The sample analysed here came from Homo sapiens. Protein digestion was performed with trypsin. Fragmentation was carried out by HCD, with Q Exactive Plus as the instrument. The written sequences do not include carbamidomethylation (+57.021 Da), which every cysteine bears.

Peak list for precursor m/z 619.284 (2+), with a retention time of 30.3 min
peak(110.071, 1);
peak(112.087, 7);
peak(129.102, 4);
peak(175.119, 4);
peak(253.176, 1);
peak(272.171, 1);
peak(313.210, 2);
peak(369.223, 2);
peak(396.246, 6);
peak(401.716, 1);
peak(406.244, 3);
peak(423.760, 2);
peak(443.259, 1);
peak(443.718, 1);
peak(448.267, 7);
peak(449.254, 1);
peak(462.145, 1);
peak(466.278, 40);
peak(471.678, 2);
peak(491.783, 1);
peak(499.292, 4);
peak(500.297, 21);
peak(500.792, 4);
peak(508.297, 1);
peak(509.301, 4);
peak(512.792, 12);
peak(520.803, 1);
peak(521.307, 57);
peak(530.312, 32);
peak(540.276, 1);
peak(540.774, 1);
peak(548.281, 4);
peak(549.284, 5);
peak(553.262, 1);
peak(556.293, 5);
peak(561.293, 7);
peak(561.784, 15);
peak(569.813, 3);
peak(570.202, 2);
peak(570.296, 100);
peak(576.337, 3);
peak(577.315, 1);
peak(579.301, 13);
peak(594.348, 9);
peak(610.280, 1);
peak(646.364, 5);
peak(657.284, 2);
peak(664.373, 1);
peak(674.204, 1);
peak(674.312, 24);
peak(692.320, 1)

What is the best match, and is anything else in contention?
RRT(+79.97)PT(+79.97)PPPR
ID confidence: very strong

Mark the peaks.
112.09: imm R-NH3, 175.12: y1, 272.17: y2, 313.21: b2, 369.22: y3, 396.25: b3-H3PO4, 448.27: y4-H2O, 449.25: y4-NH3, 466.28: y4, 570.30: precursor-H3PO4(2+), 610.28: precursor-H2O(2+), 646.36: y6-H3PO4, 674.31: b5-H3PO4

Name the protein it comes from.
Serine/arginine repetitive matrix protein 1 (SRRM1, Q8IYB3), residues 570 to 578.